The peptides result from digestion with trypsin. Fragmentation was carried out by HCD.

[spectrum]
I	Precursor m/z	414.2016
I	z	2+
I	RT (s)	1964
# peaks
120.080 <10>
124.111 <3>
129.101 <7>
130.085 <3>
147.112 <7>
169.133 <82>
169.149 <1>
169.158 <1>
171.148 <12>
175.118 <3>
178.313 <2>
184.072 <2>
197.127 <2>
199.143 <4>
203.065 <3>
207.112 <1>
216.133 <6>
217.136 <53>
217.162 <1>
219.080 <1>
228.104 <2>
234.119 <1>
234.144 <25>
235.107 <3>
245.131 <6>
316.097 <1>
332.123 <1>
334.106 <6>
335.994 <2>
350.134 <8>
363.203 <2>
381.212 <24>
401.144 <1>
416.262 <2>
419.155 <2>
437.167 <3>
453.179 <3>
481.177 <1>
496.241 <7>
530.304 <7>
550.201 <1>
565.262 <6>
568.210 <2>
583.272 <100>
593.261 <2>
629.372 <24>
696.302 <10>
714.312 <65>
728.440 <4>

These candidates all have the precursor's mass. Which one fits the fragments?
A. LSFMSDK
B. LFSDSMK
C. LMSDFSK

Choice C (LMSDFSK).

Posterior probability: 0.99
Ions assigned: 147.112 y1, 234.144 y2, 381.212 y3, 496.241 y4, 583.272 y5, 714.312 y6, 245.131 b2, 129.101 y1-H2O, 130.085 y1-NH3, 216.133 y2-H2O, 363.203 y3-H2O, 565.262 y5-H2O, 696.302 y6-H2O, 217.136 a2, 203.065 int SD, 207.112 int FS-CO, 219.080 int MS, 235.107 int FS, 316.097 int MSD-H2O, 332.123 int SDF-H2O, 334.106 int MSD, 350.134 int SDF, 437.167 int SDFS, 481.177 int MSDF, 120.080 F immonium